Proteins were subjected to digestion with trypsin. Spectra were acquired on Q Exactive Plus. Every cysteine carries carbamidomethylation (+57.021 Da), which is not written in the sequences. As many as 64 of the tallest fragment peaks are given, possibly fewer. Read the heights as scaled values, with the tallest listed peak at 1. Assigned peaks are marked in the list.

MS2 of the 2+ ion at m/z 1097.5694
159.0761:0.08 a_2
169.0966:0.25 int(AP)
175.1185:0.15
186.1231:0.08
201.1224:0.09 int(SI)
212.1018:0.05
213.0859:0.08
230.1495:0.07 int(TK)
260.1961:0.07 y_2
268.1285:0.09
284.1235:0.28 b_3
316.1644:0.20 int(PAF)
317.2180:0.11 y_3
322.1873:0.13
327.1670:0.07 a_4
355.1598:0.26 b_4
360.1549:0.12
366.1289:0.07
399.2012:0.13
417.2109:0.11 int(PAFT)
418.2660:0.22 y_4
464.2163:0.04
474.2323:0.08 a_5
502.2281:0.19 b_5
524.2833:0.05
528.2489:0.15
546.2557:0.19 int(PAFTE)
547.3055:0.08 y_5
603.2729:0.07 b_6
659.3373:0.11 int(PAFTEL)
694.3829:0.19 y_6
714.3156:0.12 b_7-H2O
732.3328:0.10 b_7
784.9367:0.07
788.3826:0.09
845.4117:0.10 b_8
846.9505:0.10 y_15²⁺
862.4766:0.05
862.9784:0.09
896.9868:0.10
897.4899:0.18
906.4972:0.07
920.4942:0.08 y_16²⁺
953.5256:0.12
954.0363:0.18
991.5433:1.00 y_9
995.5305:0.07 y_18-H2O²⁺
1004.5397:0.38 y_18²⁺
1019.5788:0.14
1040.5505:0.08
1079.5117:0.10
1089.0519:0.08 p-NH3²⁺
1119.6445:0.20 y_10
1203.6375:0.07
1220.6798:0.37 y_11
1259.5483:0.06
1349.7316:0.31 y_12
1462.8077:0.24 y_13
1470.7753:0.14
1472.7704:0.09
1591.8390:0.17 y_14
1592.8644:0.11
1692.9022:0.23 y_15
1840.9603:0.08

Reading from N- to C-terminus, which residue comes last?
It is lysine (K).

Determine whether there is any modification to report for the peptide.
No modification to report.

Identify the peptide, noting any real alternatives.
DAPAFTELETKPSIFETGIK
P(correct): 0.99